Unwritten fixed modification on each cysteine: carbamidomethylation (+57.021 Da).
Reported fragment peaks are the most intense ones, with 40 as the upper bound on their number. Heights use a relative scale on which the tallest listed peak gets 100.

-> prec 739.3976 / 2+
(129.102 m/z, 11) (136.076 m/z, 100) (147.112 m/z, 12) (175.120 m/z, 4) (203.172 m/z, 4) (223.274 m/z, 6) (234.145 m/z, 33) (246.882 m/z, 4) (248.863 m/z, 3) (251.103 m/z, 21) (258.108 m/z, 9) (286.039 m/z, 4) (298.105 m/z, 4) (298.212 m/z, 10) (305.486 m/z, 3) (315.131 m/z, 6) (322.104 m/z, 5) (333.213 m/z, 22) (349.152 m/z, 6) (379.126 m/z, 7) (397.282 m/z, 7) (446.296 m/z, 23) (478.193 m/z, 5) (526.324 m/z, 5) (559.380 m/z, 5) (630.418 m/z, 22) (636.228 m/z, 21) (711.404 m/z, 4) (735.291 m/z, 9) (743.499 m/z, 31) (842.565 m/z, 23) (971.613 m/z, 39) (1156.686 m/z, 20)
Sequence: (carb)-DYGQEVLALIVSK
Probability correct: 85%
Mods: carbamylation on the N-terminus
Formula: C66H108N16O22
Mass error: -1.2 ppm
Matched intensity: 87%
Bonds covered: 11 of 12
Protein match: Uncharacterized protein (NVIE_012190, A0A060HQL6)
Location: 105-117
Species: Nitrososphaera viennensis
Residues the ladder does not order: D1-Y2
Peaks accounted for: 129.10: y1-18; 136.08: imm. Y; 147.11: y1; 234.15: y2; 258.11: internal QE; 298.21: internal LAL; 315.13: internal GQE; 322.10: b2; 333.21: y3; 349.15: internal YGQ; 379.13: b3; 397.28: internal VLAL; 446.30: y4; 478.19: internal YGQE; 559.38: y5; 630.42: y6; 636.23: b5; 735.29: b6; 743.50: y7; 842.57: y8; 971.61: y9; 1156.69: y11

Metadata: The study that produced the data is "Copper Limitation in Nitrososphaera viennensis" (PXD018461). The sample originates from Nitrososphaera viennensis EN76. The digest was prepared with trypsin. Data acquired on Q Exactive Plus. Fragment peaks have been charge-reduced to 1+ wherever their charge could be determined.